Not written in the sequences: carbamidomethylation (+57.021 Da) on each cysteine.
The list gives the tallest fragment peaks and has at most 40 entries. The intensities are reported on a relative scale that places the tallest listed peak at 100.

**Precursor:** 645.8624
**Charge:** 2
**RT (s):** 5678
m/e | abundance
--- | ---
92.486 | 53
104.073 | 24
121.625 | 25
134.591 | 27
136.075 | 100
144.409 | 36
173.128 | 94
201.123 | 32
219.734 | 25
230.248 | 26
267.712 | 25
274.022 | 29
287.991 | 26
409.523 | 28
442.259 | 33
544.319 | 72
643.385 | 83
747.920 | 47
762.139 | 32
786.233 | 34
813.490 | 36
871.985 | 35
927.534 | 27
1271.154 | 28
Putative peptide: SLYNGLVAGLQR - fairly confident
PTMs: none | Matched intensity: 45% | Backbone bonds with an ion: 5 of 11 | Measured neutral mass: 1289.710 Da
Explained peaks:
imm Y 136.075
a2 173.128
b2 201.123
y5 544.319
y6 643.385
y8 813.490
y9 927.534

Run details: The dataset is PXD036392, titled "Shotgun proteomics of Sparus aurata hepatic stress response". Taxon: Sparus aurata. The sample: material: liver; trial: overcrowding; time: 54 days. Digestion was done with trypsin. Source instrument: Q Exactive.